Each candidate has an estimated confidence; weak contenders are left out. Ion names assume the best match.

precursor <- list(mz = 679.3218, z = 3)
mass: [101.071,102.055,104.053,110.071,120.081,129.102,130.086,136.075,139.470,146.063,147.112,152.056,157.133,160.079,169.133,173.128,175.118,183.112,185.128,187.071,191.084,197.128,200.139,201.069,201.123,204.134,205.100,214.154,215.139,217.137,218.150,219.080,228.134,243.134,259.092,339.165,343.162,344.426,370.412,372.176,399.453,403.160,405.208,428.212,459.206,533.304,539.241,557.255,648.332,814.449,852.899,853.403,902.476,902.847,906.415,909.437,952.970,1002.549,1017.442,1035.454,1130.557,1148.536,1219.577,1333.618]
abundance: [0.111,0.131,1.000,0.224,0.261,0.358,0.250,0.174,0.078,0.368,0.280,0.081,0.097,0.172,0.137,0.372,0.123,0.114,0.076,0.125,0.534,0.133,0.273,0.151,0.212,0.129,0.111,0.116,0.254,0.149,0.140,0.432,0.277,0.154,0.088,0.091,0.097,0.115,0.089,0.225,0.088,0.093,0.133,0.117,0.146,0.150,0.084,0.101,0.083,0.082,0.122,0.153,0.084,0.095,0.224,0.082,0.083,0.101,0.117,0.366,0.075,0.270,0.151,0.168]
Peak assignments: 147.112 y1 +K; 204.134 y2 +G; 405.208 y4 +NS; 533.304 y5 +K; 648.332 y6 +D; 906.415 y8 +EE; 1035.454 y9 +E; 1148.536 y10 +L; 1219.577 y11 +A; 1333.618 y12 +N; 852.899 y15++ +EEI; 909.437 y16++ +I; 952.970 y17++ +S; 219.080 b2 +MS; 129.102 y1-H2O; 130.086 y1-NH3; 1017.442 y9-H2O; 201.069 b2-H2O; 191.084 a2; 157.133 int. AL-CO; 173.128 int. SI-CO; 183.112 int. SI-H2O; 185.128 int. AL; 200.139 int. IN-CO; 201.123 int. SI; 215.139 int. IE-CO; 228.134 int. IN; 243.134 int. IE; 259.092 int. EE; 372.176 int. IEE; 428.212 int. EINA; 459.206 int. SIEE; 102.055 immonium E; 104.053 immonium M; 853.403 y15++ isotope
Possible peptides:
1) MSIEEINALEEEDKNSGK	99%
Modifications: none | Elemental formula: C83H138N22O35S | Precursor error: +1.0 ppm | Backbone bonds with an ion: 13 of 17 | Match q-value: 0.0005 | Protein match: Tyrosine--tRNA ligase (tyrS, P0AGK0) | Specificity: one end was not made by the enzyme

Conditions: Experimental condition: material: cell-free expression reaction (PURE system); time: 16 h at 37 °C; extract: tryptic digest. The enzyme used for digestion was trypsin. Instrument | Q Exactive.